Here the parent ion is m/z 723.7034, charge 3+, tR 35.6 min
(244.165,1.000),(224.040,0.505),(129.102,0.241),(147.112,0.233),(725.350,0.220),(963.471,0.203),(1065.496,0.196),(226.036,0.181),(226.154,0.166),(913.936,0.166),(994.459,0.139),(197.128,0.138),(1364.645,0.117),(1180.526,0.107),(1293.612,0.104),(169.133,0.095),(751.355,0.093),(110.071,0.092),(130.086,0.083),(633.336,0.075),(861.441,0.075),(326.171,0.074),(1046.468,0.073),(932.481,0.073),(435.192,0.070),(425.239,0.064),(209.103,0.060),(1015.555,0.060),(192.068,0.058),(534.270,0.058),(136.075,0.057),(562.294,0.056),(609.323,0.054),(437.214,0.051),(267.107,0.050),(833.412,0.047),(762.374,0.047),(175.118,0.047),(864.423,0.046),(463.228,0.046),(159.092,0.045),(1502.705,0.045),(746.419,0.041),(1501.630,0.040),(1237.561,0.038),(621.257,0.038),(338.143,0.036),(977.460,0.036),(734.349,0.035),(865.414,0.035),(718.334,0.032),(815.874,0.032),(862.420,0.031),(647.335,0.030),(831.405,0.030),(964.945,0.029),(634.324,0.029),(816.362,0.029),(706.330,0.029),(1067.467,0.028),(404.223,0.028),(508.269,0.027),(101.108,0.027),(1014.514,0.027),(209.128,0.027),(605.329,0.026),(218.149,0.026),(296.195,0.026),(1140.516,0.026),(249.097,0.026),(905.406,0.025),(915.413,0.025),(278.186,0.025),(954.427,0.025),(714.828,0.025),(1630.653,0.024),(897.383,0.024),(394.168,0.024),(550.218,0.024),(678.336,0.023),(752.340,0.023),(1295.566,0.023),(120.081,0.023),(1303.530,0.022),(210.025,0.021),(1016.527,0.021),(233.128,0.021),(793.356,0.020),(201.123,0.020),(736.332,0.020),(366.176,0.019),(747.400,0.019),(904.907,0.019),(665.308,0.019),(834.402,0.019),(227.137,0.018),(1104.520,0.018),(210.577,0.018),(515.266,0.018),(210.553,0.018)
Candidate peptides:
- VPVEHALDAPYLADRYDPK | 99%
Modified residues: none | Formula: C99H149N25O30 | Calculated monoisotopic mass: 2168.0902 Da | Mass error: -0.9 ppm | Matched intensity: 45% | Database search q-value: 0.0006
Peak assignments:
101.11	immonium K
110.07	immonium H
129.10	y1-H2O
130.09	y1-NH3
136.08	immonium Y
147.11	y1
169.13	a2
197.13	b2
226.15	y2-H2O
227.14	y2-NH3
244.17	y2
278.19	b3-H2O
296.20	b3
326.17	int. PVE
338.14	int. EHA
366.18	int. VEH
425.24	b4
437.21	int. VEHA
463.23	int. PVEH
515.27	b10++
562.29	b5
633.34	b6
746.42	b7
861.44	b8
864.42	y7
932.48	b9
963.47	b17++

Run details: Proteolysis was carried out with trypsin. Acquisition was done on Q Exactive HF.